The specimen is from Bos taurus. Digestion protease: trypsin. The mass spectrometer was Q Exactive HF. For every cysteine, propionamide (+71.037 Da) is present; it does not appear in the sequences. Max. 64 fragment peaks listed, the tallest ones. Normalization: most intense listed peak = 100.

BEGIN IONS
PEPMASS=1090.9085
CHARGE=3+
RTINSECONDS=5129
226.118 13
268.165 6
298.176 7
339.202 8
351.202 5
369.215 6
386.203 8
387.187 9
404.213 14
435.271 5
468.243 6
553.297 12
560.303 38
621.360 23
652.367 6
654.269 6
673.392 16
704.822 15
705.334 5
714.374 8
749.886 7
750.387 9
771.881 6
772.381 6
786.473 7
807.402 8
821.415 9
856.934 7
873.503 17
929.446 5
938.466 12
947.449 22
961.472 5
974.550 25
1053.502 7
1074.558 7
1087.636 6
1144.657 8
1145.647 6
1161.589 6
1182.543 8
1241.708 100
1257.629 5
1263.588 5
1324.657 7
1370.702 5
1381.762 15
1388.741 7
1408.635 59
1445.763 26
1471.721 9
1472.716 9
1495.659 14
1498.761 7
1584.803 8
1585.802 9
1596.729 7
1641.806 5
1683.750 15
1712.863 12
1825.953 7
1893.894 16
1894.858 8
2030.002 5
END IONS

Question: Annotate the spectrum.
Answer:
m/z 404.213: y3
m/z 560.303: y5
m/z 673.392: y6
m/z 786.473: y7
m/z 873.503: y8
m/z 974.550: y9
m/z 1087.636: y10
m/z 1144.657: y11
m/z 1241.708: y12
m/z 621.360: y12 2+
m/z 1388.741: y13
m/z 1445.763: y14
m/z 553.297: b5
m/z 652.367: b6
m/z 961.472: b9
m/z 1074.558: b10
m/z 1161.589: b11
m/z 1324.657: b12
m/z 1471.721: b13
m/z 1584.803: b14
m/z 821.415: b15 2+
m/z 1712.863: b16
m/z 856.934: b16 2+
m/z 1825.953: b17
m/z 2030.002: b19
m/z 386.203: y3-H2O
m/z 387.187: y3-NH3
m/z 1381.762: y14-CH4SO
m/z 714.374: y14-H2O 2+
m/z 226.118: internal PQ
m/z 268.165: internal PGL
m/z 339.202: internal PQL
m/z 369.215: internal PGLT
m/z 1472.716: b13 iso1
m/z 1585.802: b14 iso1

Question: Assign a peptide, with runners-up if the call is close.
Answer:
- VDPQLVDGHLSYFLGAIGM[+15.9949]PGLTSLIGVQEK [very high, 99%]

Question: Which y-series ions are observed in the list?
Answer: y3, y5, y6, y7, y8, y9, y10, y11, y12, y13 and y14.